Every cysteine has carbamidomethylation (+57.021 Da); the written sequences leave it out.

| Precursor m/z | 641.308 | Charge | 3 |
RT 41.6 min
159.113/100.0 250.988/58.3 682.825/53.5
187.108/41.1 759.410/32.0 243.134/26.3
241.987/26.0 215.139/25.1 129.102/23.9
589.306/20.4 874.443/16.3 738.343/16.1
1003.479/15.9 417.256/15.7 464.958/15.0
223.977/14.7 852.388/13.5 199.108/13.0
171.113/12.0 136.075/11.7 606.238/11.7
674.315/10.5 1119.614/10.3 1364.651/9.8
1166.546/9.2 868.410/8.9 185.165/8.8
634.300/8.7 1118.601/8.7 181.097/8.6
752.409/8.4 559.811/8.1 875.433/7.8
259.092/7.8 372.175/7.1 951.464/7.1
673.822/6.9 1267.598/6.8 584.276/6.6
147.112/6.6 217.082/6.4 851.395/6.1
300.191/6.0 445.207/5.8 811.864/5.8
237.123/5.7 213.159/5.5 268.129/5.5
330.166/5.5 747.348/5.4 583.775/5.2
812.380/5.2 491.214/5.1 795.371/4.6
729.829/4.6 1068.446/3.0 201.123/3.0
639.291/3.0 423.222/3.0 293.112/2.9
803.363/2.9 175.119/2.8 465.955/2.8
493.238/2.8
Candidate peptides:
- SVLEEPTYEDGIGDRNK [0.99]
Modified residues: none
Theoretical neutral mass: 1920.9065 Da
Share of listed intensity explained: 69%
Bonds covered: 12 of 16
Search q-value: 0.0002
Protein match: Multifunctional 2-oxoglutarate metabolism enzyme (kgd, P9WIS5)
Protein positions: 1096-1112
Neutral mass: 1920.902 Da
Order taken from the database: S1-V2, G11-I12, G13-D14, R15-N16
Assigned peaks: 147.112 y1, 417.256 y3, 589.306 y5, 759.410 y7, 874.443 y8, 1003.479 y9, 1166.546 y10, 583.775 y10++, 1267.598 y11, 634.300 y11++, 1364.651 y12, 682.825 y12++, 747.348 y13++, 811.864 y14++, 868.410 y15++, 187.108 b2, 300.191 b3, 129.102 y1-H2O, 493.238 y9-H2O++, 673.822 y12-H2O++, 674.315 y12-NH3++, 803.363 y14-NH3++, 159.113 a2, 171.113 int GI, 181.097 int PT-H2O, 185.165 int VL-CO, 199.108 int PT, 213.159 int VL, 215.139 int LE-CO, 243.134 int LE, 259.092 int EE, 293.112 int YE, 372.175 int LEE, 491.214 int EPTY, 606.238 int PTYED, 136.075 Y immonium, 584.276 y10++ iso1, 875.433 y8 iso1

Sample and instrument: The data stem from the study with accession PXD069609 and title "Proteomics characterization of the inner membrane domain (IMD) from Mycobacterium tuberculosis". The sample was sourced from Mycobacterium tuberculosis TBR27. Membrane fractions pelleted, SDS-PAGE short run, in-gel trypsin digestion; nanoLC on C18 column, 150 min gradient, Q Exactive DDA, HCD. The sample: material: inner membrane domain fraction; medium: Middlebrook 7H9 with OADC. Protein digestion was performed with trypsin. Spectra from Q Exactive.